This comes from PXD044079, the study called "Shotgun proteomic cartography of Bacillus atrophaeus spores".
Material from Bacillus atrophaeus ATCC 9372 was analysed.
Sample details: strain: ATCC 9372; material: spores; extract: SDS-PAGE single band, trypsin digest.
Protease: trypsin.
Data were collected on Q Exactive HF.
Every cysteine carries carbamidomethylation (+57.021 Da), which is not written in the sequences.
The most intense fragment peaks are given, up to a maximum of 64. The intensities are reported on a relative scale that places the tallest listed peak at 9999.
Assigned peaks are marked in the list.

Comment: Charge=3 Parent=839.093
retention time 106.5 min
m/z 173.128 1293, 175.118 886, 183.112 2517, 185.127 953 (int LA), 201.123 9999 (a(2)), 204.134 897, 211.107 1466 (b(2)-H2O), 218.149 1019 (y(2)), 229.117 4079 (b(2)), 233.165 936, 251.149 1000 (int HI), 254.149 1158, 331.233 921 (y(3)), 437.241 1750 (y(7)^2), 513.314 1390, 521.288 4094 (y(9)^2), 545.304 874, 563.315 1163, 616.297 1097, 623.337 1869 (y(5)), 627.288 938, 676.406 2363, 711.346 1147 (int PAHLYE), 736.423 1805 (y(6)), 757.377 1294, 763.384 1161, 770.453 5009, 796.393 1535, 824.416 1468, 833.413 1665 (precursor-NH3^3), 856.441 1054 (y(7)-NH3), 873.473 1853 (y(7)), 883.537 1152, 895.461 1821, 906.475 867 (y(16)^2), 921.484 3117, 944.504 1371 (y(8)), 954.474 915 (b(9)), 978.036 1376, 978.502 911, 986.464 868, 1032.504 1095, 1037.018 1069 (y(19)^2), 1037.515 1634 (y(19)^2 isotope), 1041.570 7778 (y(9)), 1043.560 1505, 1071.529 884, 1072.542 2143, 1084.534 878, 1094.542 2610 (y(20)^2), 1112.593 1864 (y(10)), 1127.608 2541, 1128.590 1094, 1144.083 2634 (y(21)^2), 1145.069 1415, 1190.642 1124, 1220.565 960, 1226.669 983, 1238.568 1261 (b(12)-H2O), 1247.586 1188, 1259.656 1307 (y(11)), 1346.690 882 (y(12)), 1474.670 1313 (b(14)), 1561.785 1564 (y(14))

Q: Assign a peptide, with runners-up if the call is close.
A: EVVDGGFHINTSFAPAHLYELAK
Certainty: 99%
Close rivals: none

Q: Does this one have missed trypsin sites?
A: The peptide contains none.

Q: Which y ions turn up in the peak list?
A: y2, y3, y5, y6, y7, y8, y9, y10, y11, y12, y14, y16, y19, y20 and y21.

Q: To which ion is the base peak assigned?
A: m/z: 201.123 | Ion: a(2) | Description: the first 2 residues (EV), charge 1+, minus CO